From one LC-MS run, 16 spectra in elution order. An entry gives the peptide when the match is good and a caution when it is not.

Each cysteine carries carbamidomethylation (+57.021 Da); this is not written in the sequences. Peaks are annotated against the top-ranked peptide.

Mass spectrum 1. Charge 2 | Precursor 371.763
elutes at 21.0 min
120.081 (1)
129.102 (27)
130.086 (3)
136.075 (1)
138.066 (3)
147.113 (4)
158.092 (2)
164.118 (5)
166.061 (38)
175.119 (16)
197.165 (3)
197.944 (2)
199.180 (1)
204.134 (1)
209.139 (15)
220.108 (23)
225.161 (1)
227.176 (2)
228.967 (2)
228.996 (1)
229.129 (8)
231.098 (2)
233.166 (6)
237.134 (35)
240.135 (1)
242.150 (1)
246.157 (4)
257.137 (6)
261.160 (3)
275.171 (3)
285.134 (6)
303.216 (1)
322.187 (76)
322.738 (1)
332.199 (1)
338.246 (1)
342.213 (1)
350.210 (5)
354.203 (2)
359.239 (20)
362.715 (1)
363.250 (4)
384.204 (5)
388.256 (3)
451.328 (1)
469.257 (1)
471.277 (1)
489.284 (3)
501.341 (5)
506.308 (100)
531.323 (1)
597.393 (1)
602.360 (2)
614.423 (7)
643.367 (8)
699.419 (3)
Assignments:
  129.102 y1-H2O
  614.423 y6
  501.341 y5
  147.113 y1
  363.250 p-NH3++
  130.086 y1-NH3
  388.256 y4
  275.171 y3
  204.134 y2
  597.393 y6-NH3
  338.246 b3-NH3
  451.328 b4-NH3
  225.161 b2-NH3
Proposed sequence: KLLLAGK
Confidence: 90%
Mods: none
Explained intensity: 13%
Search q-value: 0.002

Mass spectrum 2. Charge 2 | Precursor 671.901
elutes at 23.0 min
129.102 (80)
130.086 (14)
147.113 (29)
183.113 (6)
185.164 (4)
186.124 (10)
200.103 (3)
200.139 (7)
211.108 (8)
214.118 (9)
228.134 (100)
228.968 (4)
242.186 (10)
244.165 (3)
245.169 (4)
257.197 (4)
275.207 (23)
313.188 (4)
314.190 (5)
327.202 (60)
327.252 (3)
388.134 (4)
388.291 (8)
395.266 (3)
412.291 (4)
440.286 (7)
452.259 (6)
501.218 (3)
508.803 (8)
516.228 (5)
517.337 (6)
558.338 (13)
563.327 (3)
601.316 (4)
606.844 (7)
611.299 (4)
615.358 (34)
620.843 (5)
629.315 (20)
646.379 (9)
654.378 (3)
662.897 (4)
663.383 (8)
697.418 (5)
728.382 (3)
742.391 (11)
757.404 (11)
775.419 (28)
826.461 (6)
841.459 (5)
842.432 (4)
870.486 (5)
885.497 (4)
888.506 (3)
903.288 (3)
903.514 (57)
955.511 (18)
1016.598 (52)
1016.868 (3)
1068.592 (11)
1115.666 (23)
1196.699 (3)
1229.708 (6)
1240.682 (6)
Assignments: -
Proposed sequence: no reliable match

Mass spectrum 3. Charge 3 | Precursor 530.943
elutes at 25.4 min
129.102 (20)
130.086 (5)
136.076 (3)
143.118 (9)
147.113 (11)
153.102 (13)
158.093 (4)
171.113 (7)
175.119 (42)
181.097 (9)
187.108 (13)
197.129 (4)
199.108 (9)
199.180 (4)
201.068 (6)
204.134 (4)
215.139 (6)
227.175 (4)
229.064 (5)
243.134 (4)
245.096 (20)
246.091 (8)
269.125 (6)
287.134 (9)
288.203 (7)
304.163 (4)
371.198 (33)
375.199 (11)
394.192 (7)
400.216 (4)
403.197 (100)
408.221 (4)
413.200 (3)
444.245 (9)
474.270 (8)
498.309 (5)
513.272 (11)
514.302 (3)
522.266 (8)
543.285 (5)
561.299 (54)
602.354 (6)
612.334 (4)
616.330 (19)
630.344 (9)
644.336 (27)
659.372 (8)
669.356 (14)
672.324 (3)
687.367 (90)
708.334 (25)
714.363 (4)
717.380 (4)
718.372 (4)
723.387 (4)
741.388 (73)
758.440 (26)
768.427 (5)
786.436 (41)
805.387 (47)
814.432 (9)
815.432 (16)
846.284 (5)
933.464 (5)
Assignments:
  403.197 y7++
  687.367 b7
  741.388 y7-CH4SO
  561.299 y5
  805.387 y7
  175.119 y1
  786.436 b8
  371.198 y7-CH4SO++
  644.336 b13++
  758.440 a8
  708.334 y6
  245.096 int. PM(ox)
  669.356 b7-H2O
  187.108 int. SV
  513.272 b5-H2O
  375.199 y3
  143.118 int. VA-CO
  630.344 b6
  444.245 b4
  287.134 y2-NH3
  474.270 y4
  522.266 y10-NH3++
  659.372 a7
  394.192 y7-H2O++
  171.113 int. VA
  602.354 a6
  768.427 b8-H2O
  543.285 y5-H2O
  158.093 y1-NH3
  612.334 b6-H2O
  304.163 y2
  197.129 int. VP
Proposed sequence: K(me)TAESVGVPM(ox)SVAER
Confidence: 40%
Also possible: KTAE(me)SVGVPM(ox)SVAER, probability 40%

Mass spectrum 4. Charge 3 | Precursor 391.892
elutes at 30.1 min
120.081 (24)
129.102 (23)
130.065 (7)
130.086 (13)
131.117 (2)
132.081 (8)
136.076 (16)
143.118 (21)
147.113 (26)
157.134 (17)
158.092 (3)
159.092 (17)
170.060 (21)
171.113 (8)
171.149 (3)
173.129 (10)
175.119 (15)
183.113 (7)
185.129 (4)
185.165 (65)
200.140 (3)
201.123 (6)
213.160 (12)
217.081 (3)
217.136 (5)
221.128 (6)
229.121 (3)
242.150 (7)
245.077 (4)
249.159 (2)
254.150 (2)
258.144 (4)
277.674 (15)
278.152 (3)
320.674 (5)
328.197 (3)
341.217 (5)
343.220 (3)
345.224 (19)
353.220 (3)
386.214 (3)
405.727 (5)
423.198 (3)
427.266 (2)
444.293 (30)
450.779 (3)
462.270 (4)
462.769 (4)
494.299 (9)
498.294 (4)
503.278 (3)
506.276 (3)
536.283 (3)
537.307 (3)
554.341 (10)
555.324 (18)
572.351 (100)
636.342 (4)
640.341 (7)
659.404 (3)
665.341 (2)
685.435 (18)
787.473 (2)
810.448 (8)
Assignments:
  147.113 y1
  129.102 y1-H2O
  159.092 immonium W
  130.086 y1-NH3
  494.299 y8++
  640.341 b5-NH3
  130.065 y2-NH3++
  320.674 b5-NH3++
  258.144 y2-H2O
  450.779 y7++
  386.214 p-NH3+++
  659.404 y5
  787.473 y6
Proposed sequence: WSLQK(me)LQEK
Confidence: 40%

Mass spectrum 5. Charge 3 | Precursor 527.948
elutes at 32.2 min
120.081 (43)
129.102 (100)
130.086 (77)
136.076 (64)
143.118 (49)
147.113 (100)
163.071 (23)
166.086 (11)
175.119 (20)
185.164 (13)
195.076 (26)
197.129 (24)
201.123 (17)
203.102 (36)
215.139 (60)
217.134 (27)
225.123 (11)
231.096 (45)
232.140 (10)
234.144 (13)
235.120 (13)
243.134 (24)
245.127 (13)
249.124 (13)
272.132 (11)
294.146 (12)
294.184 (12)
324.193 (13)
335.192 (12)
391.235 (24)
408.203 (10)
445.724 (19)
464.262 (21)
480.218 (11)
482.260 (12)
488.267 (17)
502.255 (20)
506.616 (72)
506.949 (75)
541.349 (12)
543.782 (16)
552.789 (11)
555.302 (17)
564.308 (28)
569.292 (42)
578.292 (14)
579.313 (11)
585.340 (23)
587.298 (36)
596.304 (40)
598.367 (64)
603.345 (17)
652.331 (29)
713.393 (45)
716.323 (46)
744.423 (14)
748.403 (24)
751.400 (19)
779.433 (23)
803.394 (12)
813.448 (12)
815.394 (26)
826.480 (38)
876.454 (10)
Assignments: -
Proposed sequence: no reliable match

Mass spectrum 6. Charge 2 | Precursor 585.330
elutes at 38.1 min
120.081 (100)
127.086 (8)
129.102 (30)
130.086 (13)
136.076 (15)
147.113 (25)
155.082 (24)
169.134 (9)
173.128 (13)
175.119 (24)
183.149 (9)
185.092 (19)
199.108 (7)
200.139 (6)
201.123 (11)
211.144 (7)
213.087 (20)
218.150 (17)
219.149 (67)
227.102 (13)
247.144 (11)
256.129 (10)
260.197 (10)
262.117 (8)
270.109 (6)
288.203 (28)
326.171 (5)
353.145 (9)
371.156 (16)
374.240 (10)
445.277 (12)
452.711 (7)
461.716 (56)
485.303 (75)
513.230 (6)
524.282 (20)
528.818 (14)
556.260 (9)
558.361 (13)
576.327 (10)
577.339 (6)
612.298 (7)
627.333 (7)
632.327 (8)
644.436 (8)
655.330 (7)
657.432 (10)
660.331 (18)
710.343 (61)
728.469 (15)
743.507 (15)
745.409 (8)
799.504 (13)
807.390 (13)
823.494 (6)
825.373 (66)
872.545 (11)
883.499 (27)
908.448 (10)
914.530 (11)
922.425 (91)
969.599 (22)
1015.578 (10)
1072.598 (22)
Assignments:
  129.102 y1-H2O
  147.113 y1
  155.082 b2
  1072.598 y12
  218.150 y2
  371.156 b4
  728.469 y8
  558.361 y6
  130.086 y1-NH3
  799.504 y9
  445.277 y5
  201.123 y2-NH3
  914.530 y10
  256.129 b3
  374.240 y4
  1015.578 y11
  657.432 y7
  576.327 p-H2O++
  353.145 b4-H2O
  127.086 a2
  612.298 b7
  200.139 y2-H2O
  513.230 b6
Proposed sequence: PGTDAAVLAGVAK
Confidence: 99%
Mods: none
Explained intensity: 25%
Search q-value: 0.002

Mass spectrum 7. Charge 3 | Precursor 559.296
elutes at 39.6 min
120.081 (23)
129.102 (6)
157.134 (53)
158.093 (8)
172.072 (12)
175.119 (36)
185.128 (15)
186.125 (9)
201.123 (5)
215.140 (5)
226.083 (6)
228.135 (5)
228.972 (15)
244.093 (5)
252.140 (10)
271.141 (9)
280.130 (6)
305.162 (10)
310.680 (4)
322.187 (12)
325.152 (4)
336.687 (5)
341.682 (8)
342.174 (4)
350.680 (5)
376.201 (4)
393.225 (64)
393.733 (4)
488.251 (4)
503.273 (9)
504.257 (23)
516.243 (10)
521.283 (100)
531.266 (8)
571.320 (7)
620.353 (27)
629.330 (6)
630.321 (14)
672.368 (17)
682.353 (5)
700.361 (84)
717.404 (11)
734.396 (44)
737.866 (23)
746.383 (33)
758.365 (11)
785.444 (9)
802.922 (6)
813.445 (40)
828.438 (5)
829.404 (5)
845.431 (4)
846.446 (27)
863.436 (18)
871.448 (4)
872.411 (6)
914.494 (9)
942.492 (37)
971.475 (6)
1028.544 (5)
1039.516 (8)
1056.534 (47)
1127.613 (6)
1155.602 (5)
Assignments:
  521.283 y4
  700.361 b6
  393.225 y3
  157.134 a2
  1056.534 b9
  734.396 y6
  813.445 b7
  942.492 b8
  175.119 y1
  746.383 y12++
  620.353 y5
  737.866 y12-NH3++
  504.257 y4-NH3
  120.081 immonium F
  863.436 y7
  185.128 b2
  322.187 y2
  305.162 y2-NH3
  785.444 a7
  503.273 y4-H2O
  158.093 y1-NH3
  571.320 b5
  802.922 y13++
  226.083 int. EN-H2O
  228.135 int. VQ
  244.093 int. EN
  682.353 b6-H2O
  1155.602 b10
  350.680 b6++
  310.680 y5++
  845.431 y7-H2O
  376.201 y3-NH3
Proposed sequence: ALT(fo)KEEIENVQAFR
Confidence: 85%
Mods: formylation on T3
Explained intensity: 74%
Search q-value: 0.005

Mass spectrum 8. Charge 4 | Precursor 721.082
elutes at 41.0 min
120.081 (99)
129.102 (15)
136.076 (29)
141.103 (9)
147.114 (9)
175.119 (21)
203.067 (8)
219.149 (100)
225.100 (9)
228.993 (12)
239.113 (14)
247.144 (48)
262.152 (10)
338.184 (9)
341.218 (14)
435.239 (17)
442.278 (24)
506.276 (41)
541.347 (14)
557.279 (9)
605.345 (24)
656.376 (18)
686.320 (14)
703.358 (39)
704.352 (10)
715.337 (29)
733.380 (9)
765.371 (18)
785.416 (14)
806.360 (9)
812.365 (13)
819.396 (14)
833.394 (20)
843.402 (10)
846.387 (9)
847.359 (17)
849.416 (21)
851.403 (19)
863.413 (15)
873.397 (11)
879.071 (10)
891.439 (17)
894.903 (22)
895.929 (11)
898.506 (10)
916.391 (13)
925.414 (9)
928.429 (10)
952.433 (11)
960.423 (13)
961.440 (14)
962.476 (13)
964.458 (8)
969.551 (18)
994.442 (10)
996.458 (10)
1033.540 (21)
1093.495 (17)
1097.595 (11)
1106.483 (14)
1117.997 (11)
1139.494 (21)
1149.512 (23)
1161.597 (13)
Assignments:
  219.149 a2
  120.081 immonium F
  247.144 b2
  136.076 immonium Y
  175.119 y1
  1139.494 b22++
  891.439 b8
  1093.495 b10
  916.391 b18-H2O++
  338.184 int. VTH
Proposed sequence: VFVTHSGYSDSGDGSSHQ(deam)ALEDIALMR at M+1
Confidence: 25%
Also possible: HGTTHGQIGDTTGHSHSGHGQSTQRGSR, probability 25%; VFVTHSGYSDSGDGSSHQALEDIALMR at M+2, probability 5%

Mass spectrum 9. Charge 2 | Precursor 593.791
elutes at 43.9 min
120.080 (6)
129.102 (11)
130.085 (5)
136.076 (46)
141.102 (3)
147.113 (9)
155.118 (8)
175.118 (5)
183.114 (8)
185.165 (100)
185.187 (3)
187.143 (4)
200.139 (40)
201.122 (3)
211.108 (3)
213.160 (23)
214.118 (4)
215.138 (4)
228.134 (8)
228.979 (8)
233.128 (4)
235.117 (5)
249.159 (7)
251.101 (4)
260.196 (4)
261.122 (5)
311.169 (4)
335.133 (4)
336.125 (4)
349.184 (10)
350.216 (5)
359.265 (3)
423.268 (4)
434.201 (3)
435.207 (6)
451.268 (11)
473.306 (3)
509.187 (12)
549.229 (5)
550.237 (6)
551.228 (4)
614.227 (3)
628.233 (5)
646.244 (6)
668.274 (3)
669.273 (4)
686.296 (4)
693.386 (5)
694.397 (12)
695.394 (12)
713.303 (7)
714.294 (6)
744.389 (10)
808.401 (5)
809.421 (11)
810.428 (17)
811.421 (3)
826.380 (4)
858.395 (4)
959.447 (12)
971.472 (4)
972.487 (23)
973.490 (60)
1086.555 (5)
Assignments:
  136.076 immonium Y
  200.139 a2
  509.187 y4
  959.447 y8
  451.268 int. TLVH
  228.134 b2
  646.244 y5
  628.233 y5-H2O
  350.216 int. LVH
  858.395 y7
  311.169 b3-H2O
  211.108 b2-NH3
Proposed sequence: NLTLVHPYDD
Confidence: 60%

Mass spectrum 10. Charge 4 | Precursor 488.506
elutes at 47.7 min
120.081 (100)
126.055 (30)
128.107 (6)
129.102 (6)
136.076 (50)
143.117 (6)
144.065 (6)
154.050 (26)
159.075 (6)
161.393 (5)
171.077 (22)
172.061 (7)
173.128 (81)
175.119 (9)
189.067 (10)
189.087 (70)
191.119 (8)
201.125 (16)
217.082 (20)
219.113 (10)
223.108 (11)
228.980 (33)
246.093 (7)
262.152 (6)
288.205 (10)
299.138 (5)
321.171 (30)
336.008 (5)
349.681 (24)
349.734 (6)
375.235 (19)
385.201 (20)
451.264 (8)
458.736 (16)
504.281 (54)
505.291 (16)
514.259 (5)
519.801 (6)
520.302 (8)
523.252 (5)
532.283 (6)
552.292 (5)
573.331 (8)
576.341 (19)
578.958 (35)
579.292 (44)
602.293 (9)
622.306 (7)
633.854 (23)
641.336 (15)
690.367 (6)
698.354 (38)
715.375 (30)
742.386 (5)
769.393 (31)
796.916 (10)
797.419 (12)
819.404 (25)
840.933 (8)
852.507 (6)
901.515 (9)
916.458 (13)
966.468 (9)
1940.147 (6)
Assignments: -
Proposed sequence: unassigned

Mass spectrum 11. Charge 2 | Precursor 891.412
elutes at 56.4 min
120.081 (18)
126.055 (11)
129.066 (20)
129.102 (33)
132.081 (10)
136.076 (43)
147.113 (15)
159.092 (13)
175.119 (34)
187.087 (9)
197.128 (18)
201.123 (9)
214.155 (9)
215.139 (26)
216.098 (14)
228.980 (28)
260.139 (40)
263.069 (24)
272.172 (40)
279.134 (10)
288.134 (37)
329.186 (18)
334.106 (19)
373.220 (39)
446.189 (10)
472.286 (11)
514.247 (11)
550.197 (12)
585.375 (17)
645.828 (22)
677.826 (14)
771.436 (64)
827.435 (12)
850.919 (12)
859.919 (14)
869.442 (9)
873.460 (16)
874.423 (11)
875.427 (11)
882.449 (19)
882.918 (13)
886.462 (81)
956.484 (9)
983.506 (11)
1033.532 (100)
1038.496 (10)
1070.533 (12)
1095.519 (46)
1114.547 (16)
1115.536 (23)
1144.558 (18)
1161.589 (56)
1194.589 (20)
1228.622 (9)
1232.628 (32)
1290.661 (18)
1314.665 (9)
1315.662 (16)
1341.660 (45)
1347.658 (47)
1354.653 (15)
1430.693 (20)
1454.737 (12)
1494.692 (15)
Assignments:
  1033.532 y9
  886.462 y8
  771.436 y7
  1161.589 y10
  1347.658 y12
  260.139 a2
  272.172 y2
  373.220 y3
  288.134 b2
  175.119 y1
  1232.628 y11
  263.069 int. M(ox)D
  1430.693 y13-CH4SO
  334.106 int. M(ox)DA
  1144.558 y10-NH3
  120.081 immonium F
  1494.692 y13
  159.092 immonium W
  550.197 b4
  472.286 y4
  869.442 y8-NH3
  201.123 int. VT
Proposed sequence: TWM(ox)DAQFDGE(me)VVTPR
Confidence: 60%

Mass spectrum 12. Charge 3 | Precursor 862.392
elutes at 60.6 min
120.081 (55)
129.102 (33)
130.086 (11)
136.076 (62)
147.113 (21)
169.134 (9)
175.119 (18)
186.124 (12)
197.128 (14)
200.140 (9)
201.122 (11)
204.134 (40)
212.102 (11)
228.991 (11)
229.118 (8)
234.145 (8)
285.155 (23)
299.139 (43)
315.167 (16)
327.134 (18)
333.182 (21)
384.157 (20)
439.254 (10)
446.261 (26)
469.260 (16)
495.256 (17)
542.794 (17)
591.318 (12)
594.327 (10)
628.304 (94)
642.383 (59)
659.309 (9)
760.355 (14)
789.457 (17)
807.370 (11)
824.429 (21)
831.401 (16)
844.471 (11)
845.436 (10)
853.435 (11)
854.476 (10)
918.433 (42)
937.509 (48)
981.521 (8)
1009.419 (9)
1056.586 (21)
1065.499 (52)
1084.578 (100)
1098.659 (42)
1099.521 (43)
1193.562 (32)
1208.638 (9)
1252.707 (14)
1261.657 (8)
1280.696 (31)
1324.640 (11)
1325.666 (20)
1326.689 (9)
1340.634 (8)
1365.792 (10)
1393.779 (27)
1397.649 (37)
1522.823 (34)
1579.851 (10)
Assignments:
  136.076 immonium Y
  120.081 immonium F
  1099.521 y9
  129.102 y1-H2O
  147.113 y1
  495.256 y4
  130.086 y1-NH3
  807.370 b8
  594.327 y5
  1009.419 b10
Proposed sequence: GHNN(deam)VQGVSDFGCLPNYMVGYQK
Confidence: 25%
Also possible: GHN(deam)NVQGVSDFGCLPNYMVGYQK, probability 25%; GHNNVQ(deam)GVSDFGCLPNYMVGYQK, probability 20%

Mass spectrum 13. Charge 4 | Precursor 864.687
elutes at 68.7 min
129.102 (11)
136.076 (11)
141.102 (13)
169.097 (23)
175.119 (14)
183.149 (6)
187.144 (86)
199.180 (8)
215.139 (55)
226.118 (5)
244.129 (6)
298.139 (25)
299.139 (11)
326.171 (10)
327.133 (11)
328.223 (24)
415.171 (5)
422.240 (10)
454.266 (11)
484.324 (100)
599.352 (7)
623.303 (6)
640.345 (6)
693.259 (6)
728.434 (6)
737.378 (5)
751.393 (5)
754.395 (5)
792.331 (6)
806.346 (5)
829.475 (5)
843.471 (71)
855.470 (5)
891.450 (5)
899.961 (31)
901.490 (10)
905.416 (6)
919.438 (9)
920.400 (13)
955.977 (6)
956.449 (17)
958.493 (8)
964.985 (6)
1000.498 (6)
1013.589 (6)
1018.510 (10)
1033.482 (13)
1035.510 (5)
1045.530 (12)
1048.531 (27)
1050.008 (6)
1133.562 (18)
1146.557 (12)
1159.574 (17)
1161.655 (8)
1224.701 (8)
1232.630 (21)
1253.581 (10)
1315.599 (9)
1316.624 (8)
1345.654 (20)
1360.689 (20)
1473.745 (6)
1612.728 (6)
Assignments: -
Proposed sequence: no reliable match

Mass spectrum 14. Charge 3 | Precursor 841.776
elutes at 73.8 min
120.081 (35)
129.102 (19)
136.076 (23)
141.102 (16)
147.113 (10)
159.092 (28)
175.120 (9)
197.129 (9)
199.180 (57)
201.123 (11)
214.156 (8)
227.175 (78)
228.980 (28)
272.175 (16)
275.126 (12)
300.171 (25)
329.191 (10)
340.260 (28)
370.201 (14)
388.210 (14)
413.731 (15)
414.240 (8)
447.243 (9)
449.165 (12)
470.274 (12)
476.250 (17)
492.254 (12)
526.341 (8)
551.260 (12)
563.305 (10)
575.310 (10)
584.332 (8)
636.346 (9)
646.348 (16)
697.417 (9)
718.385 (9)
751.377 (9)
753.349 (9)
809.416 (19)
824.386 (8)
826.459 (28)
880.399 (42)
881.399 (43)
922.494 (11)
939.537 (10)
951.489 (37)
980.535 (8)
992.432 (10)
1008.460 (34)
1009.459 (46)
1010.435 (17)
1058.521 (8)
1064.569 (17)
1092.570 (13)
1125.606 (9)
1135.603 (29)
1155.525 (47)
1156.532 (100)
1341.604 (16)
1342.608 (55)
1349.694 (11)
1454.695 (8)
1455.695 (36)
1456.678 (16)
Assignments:
  120.081 immonium F
  826.459 b7
  136.076 immonium Y
  809.416 y7
  129.102 y1-H2O
  476.250 y4
  646.348 y6
  413.731 b7++
  370.201 b3-H2O
  388.210 b3
  275.126 b2
  470.274 b8++
  922.494 y8
  147.113 y1
  575.310 y5
  939.537 b8
  563.305 b10++
  697.417 b6
  1125.606 b10
  584.332 b5
Proposed sequence: HHLPVLELADQ(deam)LSFLYAVNSQK
Confidence: 55%

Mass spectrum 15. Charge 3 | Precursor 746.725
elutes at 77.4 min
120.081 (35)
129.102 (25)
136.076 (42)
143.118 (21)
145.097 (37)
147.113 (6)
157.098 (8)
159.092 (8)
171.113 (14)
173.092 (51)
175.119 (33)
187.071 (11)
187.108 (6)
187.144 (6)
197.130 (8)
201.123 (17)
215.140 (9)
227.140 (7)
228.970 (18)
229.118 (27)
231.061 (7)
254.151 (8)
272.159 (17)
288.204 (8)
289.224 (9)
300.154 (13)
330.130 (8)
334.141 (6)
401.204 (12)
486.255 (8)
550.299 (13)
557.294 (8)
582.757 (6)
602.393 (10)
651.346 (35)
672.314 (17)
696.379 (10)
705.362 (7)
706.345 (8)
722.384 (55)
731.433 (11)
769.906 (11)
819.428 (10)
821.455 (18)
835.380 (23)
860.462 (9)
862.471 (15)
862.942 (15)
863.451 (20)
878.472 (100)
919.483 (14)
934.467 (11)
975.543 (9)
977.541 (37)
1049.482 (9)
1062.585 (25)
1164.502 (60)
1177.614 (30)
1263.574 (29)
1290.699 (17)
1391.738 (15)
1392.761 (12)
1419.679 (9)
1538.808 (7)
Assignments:
  173.092 b2
  145.097 a2
  120.081 immonium F
  1177.614 y10
  1062.585 y9
  129.102 y1-H2O
  272.159 b3
  1290.699 y11
  862.942 y15++
  1391.738 y12
  919.483 y16++
  300.154 int. AVE
  401.204 b4
  769.906 y13++
  696.379 y12++
  254.151 b3-H2O
  1538.808 y13
  334.141 int. GEF
  147.113 y1
Proposed sequence: TAVELGEFTLDTLMEALEKK
Confidence: 99%
Mods: none
Explained intensity: 30%
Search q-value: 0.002

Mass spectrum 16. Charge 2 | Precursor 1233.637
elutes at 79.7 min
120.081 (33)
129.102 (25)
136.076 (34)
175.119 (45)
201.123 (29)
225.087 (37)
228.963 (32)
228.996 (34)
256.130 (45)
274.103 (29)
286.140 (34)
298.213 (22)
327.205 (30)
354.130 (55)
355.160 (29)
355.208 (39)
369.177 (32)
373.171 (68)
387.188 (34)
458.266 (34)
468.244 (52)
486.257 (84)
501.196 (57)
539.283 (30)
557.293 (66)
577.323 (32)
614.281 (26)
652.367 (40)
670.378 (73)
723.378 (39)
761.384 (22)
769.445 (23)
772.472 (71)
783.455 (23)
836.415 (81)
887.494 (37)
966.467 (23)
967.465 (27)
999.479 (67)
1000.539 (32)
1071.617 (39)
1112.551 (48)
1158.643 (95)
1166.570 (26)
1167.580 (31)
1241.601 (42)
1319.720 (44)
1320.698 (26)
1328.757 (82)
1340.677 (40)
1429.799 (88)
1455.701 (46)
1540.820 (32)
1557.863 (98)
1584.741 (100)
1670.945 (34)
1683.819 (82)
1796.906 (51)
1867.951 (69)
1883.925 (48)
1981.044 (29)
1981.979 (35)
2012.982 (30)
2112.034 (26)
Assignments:
  1584.741 y13
  486.257 b5
  1683.819 y14
  836.415 y7
  670.378 b7
  1867.951 y16
  373.171 int. GDTV
  999.479 y8
  468.244 b5-H2O
  1796.906 y15
  1112.551 y9
  1455.701 y12
  1241.601 y10
  1340.677 y11
  652.367 b7-H2O
  286.140 b3
  136.076 immonium Y
  458.266 y4-H2O
  387.188 b4
  369.177 b4-H2O
  577.323 y5
  201.123 int. TV
  274.103 int. GDT
  1981.044 y17
  129.102 y1-H2O
  783.455 b8
  761.384 y6-H2O
  298.213 int. IAL
Proposed sequence: IGDTVIALVEDVELYGW(ox)TTDIK
Confidence: 75%

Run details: Recorded for this sample: organism: Metallosphaera javensis and Candidatus Micrarchaeota ARM-1; material: whole cells; treatment: co-culture with symbiont ARM-1. The protease here was trypsin. The mass spectrometer used was Orbitrap Exploris 480, with HCD as the fragmentation method.